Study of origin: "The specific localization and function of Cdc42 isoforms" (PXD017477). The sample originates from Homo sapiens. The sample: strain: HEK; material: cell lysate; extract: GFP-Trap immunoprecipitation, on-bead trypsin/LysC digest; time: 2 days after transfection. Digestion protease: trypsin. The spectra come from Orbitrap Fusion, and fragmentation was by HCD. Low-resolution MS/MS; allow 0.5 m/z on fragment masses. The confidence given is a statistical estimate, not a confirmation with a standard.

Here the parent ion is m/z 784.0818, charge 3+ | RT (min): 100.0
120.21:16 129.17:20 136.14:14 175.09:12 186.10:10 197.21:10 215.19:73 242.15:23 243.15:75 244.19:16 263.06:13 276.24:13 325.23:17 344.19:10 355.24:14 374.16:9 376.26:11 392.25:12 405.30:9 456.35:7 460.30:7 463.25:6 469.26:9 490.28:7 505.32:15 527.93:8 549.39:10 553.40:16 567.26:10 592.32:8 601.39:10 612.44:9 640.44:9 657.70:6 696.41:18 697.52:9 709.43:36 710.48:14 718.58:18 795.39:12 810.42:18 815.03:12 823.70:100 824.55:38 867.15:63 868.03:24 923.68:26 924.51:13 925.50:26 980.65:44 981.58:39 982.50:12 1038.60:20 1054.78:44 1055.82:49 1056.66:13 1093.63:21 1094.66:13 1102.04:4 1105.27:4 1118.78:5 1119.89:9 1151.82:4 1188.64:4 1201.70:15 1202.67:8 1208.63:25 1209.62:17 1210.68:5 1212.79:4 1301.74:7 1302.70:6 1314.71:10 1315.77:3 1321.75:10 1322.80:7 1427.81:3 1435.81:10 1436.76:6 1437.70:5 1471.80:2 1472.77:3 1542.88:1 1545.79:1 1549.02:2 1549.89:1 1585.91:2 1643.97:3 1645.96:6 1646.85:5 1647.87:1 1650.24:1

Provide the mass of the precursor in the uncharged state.
A neutral mass of 2349.224 Da follows from (m/z − 1.00728) × 3.

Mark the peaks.
175.09 y1
276.24 y2
405.30 y3
696.41 y5
795.39 y6
980.65 y8
1093.63 y9
1208.63 y10
1321.75 y11
1435.81 y12
718.58 y12^2
1549.02 y13
1645.96 y14
823.70 y14^2
549.39 y14^3
867.15 y15^2
923.68 y16^2
1054.78 y18^2
243.15 b2
505.32 b4
1427.81 b13
709.43 y12-18^2
215.19 a2
120.21 imm F
136.14 imm Y
697.52 y5 isotope
1094.66 y9 isotope
1209.62 y10 isotope
1322.80 y11 isotope
1436.76 y12 isotope
1549.89 y13 isotope
1646.85 y14 isotope

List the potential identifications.
* LEFDLSPLNLDIGQVYKETR (prob. 0.99)

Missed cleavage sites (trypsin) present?
1, located after K17.

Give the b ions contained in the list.
b2, b4 and b13.